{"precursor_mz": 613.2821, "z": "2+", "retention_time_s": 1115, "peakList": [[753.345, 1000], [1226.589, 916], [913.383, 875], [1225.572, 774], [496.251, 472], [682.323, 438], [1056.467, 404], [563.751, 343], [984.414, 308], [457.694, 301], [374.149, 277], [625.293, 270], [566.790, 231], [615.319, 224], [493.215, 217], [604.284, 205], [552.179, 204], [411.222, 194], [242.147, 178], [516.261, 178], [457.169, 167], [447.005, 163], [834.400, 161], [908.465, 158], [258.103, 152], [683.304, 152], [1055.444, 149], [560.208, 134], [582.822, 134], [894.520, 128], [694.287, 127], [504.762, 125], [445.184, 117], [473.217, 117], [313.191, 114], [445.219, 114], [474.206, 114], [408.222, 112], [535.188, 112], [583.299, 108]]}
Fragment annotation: 242.15 b3; 313.19 b4; 374.15 int(AAAC(cam)); 445.22 a5; 473.22 b5; 496.25 y4; 563.75 y11++; 604.28 precursor-H2O++; 625.29 y5; 682.32 y6; 753.35 y7; 913.38 y8; 984.41 y9; 1055.44 y10
Interpretation: VAAAC(cam)AGEFSSR
Estimated confidence: high
Mass error: -5.0 ppm | Protein: 3-oxoacyl-(Acyl-carrier-protein) synthase III (CCNA_00908, A0A0H3C4X0) | Location: 149-160 | Taxon: Caulobacter vibrioides | Observed mass: 1224.550 Da

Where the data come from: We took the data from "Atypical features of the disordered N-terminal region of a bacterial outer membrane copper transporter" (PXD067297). The sample derives from Caulobacter vibrioides NA1000. The sample: strain: NA1000; medium: PYE. Peptides were generated by digestion with trypsin. Instrument = timsTOF Pro.